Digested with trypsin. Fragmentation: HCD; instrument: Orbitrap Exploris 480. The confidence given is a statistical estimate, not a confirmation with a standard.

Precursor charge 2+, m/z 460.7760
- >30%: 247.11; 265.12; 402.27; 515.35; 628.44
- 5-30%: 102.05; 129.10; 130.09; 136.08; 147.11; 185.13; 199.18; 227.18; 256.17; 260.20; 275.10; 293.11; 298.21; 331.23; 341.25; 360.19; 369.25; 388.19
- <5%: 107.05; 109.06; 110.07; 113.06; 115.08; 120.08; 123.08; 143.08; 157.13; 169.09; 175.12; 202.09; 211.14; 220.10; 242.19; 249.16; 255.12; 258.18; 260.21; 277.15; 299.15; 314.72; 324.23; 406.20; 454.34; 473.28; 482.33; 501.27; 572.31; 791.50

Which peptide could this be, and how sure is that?
EYLIAALK
Confidence in the match: 99%
Also possible: none

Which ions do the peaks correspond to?
102.05 a1, 129.10 y1-H2O, 130.09 y1-NH3, 136.08 imm Y, 143.08 AA internal, 147.11 y1, 157.13 IA-CO internal, 185.13 IA internal, 199.18 LI-CO internal, 227.18 LI internal, 242.19 y2-H2O, 249.16 YL-CO internal, 256.17 IAA internal, 258.18 y5²⁺, 260.20 y2, 265.12 a2, 275.10 b2-H2O, 277.15 YL internal, 293.11 b2, 298.21 LIA internal, 314.72 y6²⁺, 331.23 y3, 369.25 LIAA internal, 388.19 b3-H2O, 402.27 y4, 406.20 b3, 501.27 b4-H2O, 515.35 y5, 572.31 b5-H2O, 628.44 y6, 791.50 y7

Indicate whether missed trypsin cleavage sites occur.
No missed cleavages.

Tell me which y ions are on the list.
y1, y2, y3, y4, y5, y6 and y7.

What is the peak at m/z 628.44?
m/z 628.44: y6, the last 6 residues (LIAALK), charge 1+.